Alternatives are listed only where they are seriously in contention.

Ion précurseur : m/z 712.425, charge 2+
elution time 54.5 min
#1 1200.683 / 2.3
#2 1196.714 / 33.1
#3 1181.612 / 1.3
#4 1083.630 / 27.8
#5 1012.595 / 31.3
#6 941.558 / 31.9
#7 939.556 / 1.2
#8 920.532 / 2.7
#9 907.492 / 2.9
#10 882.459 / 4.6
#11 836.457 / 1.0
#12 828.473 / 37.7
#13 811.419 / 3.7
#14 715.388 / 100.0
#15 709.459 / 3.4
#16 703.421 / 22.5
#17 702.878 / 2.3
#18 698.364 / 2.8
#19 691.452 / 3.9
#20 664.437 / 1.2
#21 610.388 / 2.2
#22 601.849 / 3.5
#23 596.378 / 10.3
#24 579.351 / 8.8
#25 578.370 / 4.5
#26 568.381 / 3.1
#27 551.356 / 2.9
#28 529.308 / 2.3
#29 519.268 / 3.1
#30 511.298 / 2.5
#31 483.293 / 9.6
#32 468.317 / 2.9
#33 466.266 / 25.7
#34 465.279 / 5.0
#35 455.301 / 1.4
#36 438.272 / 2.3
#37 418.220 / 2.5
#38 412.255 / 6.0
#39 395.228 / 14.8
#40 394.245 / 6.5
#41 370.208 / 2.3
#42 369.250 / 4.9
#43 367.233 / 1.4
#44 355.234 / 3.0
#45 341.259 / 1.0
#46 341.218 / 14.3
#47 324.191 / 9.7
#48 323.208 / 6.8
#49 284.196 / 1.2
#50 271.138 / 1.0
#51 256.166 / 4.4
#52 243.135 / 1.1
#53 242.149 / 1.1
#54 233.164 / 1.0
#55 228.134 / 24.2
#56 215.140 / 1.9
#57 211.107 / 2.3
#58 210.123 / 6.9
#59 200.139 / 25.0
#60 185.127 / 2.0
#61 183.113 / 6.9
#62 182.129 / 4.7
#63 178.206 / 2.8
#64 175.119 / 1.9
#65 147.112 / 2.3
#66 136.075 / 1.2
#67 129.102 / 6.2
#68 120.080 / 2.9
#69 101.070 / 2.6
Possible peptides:
1) QVLAALLPVTGRW 99%
Molecular formula: C67H110N18O16
Calculated monoisotopic mass: 1422.8347 Da
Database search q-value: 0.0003
Precursor neutral mass: 1422.835 Da
Stretches of unproven order: Q1-V2, P8-V9, G11-W13
Fragment matches: 418.220 = y3, 519.268 = y4, 715.388 = y6, 828.473 = y7, 941.558 = y8, 1012.595 = y9, 1083.630 = y10, 1196.714 = y11, 228.134 = b2, 341.218 = b3, 412.255 = b4, 483.293 = b5, 596.378 = b6, 709.459 = b7, 698.364 = y6-NH3, 210.123 = b2-H2O, 211.107 = b2-NH3, 323.208 = b3-H2O, 324.191 = b3-NH3, 394.245 = b4-H2O, 395.228 = b4-NH3, 465.279 = b5-H2O, 466.266 = b5-NH3, 578.370 = b6-H2O, 579.351 = b6-NH3, 691.452 = b7-H2O, 101.070 = a1, 200.139 = a2, 455.301 = a5, 568.381 = a6, 703.421 = prec-H2O 2+, 185.127 = internal LA, 256.166 = internal LAA, 284.196 = internal VLA, 355.234 = internal VLAA, 369.250 = internal LAAL, 511.298 = internal PVTGR

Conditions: Experimental condition: run type: standard; material: synthetic tryptic peptide pool. Mass spectrometer: Orbitrap Fusion ETD. Fragmentation method: HCD. The sample consists of synthetic peptides.